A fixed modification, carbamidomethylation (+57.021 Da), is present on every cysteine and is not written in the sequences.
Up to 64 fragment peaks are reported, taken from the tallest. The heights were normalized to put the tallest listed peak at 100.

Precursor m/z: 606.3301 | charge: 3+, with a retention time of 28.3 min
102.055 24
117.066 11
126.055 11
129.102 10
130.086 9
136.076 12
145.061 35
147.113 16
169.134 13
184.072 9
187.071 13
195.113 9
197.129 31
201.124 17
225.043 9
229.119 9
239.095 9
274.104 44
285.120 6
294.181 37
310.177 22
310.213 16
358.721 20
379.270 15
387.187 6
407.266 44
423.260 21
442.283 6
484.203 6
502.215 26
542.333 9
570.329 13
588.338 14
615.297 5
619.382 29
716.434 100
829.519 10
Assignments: 716.434 = y6, 274.104 = b3, 407.266 = int. IPPV, 294.181 = int. PPV, 145.061 = b2, 197.129 = int. PV, 619.382 = y5, 502.215 = b5, 102.055 = E immonium, 310.177 = y2, 423.260 = y3, 358.721 = y6²⁺, 201.124 = int. ID-CO, 310.213 = int. PVL, 147.113 = y1, 169.134 = int. PV-CO, 570.329 = int. PPVLY, 187.071 = int. GE, 136.076 = Y immonium, 117.066 = a2, 129.102 = y1-H2O, 829.519 = y7, 130.086 = y1-NH3, 229.119 = int. ID, 195.113 = int. PP, 387.187 = b4, 484.203 = b5-H2O, 615.297 = b6
Rank 1: SGEIDITNSAIPPVLYK
Assignment confidence: 0.99
Modified residues: none; Elemental formula: C82H133N19O27; Calculated mass: 1815.9618 Da; Precursor error: +3.7 ppm; Bond coverage: 11 of 16; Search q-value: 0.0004

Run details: Proteolysis: trypsin. What were the spectra measured on? Q Exactive.